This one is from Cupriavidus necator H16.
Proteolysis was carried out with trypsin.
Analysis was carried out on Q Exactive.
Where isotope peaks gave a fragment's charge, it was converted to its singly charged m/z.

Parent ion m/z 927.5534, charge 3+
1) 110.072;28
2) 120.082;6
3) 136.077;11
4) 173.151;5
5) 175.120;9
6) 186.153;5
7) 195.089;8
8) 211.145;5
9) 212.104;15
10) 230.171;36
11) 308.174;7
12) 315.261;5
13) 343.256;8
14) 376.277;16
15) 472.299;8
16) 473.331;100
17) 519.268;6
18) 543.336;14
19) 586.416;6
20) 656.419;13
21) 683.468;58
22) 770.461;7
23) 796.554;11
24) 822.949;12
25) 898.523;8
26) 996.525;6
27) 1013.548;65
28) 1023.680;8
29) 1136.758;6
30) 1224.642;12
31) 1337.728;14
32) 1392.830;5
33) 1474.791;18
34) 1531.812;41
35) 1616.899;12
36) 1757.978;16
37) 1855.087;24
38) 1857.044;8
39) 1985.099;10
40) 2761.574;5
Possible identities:
1. (+229.16)-IEALNQDPNIHGILVQLPLPK(+229.16): 99%
PTMs: a TMT 6/10/11-plex tag on the N-terminus and a TMT 6/10/11-plex tag on K21
Molecular formula: C122[13C]8H216N30[15N]2O34
Calculated monoisotopic mass: 2779.6366 Da
Mass error: +0.6 ppm
Backbone bonds with an ion: 19 of 20
Protein match: Bifunctional protein FolD (folD, Q0KBW5)
Protein positions: 82-102
Organism: Cupriavidus necator
Measured neutral mass: 2779.638 Da
Stretches of unproven order: P8-N9
Peak identities: 376.277 y1, 473.331 y2, 586.416 y3, 683.468 y4, 796.554 y5, 1023.680 y7, 1136.758 y8, 343.256 b1, 472.299 b2, 543.336 b3, 656.419 b4, 770.461 b5, 898.523 b6, 1013.548 b7, 1224.642 b9, 1337.728 b10, 1474.791 b11, 1531.812 b12, 822.949 b13(2+), 1757.978 b14, 1857.044 b15, 1985.099 b16, 996.525 b7-17, 315.261 a1, 195.089 int(HG), 211.145 int(LP), 212.104 int(PN), 308.174 int(IHG), 519.268 int(PNIHG), 110.072 H immonium, 230.171 cleaved tag